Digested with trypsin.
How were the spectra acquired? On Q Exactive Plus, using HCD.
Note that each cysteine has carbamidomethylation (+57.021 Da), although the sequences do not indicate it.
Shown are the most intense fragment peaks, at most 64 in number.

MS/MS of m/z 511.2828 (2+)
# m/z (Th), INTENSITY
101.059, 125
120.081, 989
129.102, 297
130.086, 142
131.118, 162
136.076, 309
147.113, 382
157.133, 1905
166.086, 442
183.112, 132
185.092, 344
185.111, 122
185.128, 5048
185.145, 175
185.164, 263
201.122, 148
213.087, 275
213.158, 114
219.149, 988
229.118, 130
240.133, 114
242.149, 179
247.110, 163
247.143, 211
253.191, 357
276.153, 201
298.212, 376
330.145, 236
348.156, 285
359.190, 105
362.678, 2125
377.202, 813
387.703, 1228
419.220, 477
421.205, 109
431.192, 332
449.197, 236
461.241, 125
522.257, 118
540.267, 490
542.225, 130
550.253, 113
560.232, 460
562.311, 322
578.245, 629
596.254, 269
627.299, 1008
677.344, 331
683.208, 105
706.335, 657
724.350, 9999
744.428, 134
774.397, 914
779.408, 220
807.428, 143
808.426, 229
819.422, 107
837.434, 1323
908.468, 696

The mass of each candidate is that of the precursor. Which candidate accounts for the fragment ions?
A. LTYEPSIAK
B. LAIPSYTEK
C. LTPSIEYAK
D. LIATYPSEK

Answer: B

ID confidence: confident, 99%
Marked peaks:
147.113	y1
276.153	y2
377.202	y3
540.267	y4
627.299	y5
724.350	y6
362.678	y6^2
837.434	y7
419.220	y7^2
908.468	y8
185.128	b2
298.212	b3
129.102	y1-H2O
130.086	y1-NH3
359.190	y3-H2O
522.257	y4-H2O
706.335	y6-H2O
819.422	y7-H2O
157.133	a2
185.092	int PS
330.145	int PSY-H2O
348.156	int PSY
461.241	int IPSY
578.245	int PSYTE
136.076	imm(Y)